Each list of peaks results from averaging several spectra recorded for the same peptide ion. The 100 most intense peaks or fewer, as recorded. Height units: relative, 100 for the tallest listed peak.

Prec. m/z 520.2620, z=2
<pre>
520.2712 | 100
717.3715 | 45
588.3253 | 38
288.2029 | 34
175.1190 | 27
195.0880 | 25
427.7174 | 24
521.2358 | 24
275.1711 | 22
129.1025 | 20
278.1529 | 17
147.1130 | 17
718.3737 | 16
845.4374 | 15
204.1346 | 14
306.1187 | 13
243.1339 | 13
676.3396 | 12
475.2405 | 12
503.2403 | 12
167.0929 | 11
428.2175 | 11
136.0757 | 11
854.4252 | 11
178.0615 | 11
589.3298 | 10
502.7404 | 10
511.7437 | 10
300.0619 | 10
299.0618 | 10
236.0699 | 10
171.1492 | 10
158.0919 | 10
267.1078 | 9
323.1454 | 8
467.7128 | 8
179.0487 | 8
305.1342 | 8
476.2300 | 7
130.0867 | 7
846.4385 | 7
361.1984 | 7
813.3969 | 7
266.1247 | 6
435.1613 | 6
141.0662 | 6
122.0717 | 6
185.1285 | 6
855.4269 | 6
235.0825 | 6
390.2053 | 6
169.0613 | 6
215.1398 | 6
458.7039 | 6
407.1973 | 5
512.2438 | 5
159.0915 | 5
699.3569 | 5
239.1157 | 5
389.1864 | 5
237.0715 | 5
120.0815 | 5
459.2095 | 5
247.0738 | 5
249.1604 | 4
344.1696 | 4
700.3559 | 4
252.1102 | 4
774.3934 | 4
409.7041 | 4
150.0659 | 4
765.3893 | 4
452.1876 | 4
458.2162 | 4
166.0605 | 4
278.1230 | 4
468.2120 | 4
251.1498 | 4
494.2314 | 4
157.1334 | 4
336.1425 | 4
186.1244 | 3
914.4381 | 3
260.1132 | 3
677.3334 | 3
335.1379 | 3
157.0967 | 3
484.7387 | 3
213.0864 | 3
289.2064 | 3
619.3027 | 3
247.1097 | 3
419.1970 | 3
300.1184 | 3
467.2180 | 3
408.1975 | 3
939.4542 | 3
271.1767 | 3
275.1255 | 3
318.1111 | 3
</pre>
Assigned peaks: y_1 +R 175.12, y_2 +L 288.20, y_6 774.39, y_7 +A 845.44, b_2 +GH 195.09, b_3 +A 266.12, y_1-NH3 158.09, y_2-NH3 271.18, a_2 167.09, parent-NH3(2+) 511.74, y_2 13C 289.21, parent-NH3(2+) 13C 512.24, y_7 13C 846.44
Sequence: GHAEELDLR (0.99)
Backbone bonds with an ion: 4 of 8; Order not fixed by the main ion series: G1-H2, E4-D7

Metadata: The sample comes from Escherichia coli. These are HCD spectra.